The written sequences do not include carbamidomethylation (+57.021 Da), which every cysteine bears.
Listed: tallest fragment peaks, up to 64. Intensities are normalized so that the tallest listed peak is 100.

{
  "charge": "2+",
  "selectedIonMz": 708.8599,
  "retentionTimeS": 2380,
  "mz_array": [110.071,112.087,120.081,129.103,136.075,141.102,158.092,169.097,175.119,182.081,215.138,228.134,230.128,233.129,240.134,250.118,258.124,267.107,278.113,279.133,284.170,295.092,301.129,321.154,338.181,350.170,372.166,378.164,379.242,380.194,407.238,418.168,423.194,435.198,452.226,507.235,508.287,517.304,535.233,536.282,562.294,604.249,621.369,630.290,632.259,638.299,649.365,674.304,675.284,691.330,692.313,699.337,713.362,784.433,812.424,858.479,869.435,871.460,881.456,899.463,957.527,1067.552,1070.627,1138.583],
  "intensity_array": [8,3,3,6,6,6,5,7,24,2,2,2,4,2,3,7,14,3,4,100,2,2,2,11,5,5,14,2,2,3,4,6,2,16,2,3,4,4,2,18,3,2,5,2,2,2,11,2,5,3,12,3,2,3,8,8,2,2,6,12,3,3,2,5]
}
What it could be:
#1 LGVHEIYSPAAPY (confidence 99%)
PTMs: none; Formula: C67H97N15O19; Error: -2.3 ppm; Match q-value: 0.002; Observed mass: 1415.705 Da; Cleavage: one end was not made by the enzyme
Fragment annotation: imm H at 110.071; imm Y at 136.075; int PA-CO at 141.102; int PA at 169.097; y1 at 182.081; int PAA at 240.134; int HE at 267.107; y2 at 279.133; y3 at 350.170; a4 at 379.242; int HEI at 380.194; b4 at 407.238; a5 at 508.287; b5 at 536.282; a6 at 621.369; b6 at 649.365; a7 at 784.433; b7 at 812.424; a8 at 871.460; b8 at 899.463; b10 at 1067.552; b11 at 1138.583

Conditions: Proteins were subjected to digestion with trypsin. MS2 spectra: HCD, acquired on Q Exactive.